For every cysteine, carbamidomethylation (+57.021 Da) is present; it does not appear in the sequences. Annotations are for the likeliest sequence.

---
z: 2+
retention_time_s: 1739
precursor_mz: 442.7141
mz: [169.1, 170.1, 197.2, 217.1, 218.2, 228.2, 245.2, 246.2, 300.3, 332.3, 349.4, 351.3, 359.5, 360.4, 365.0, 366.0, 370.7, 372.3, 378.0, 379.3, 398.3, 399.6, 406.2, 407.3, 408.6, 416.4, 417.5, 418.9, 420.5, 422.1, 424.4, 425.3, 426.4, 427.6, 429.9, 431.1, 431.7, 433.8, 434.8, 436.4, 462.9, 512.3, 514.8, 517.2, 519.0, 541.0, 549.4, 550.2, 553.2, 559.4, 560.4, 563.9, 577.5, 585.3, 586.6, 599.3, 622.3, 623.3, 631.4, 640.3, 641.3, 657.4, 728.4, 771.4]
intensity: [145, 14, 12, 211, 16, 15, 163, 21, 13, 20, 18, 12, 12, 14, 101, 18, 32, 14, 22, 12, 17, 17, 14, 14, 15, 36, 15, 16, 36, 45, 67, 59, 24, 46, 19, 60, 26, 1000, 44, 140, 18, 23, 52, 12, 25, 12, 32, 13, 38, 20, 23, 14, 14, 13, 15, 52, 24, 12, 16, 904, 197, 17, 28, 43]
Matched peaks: a2 or y2-NH3 (217.1), b2 (245.2), precursor-H2O^2 (433.8), y5 (553.2), y6-H2O (622.3), y6 (640.3), y6 isotope (641.3), y7 (771.4)
Peptide candidates:
  LMSMTSSK (prob. 0.99)
Matched intensity: 61%; Backbone bonds with an ion: 3 of 7; Order not shown by the fragments: M4-K8

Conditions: The material is from Magallana gigas. Recorded for this sample: material: gill mitochondria; extract: phosphoprotein-enriched mitochondrial proteins. Digestion of the proteins employed trypsin. Fragmentation: CID. The fragment scans are low resolution (about ±0.5 m/z).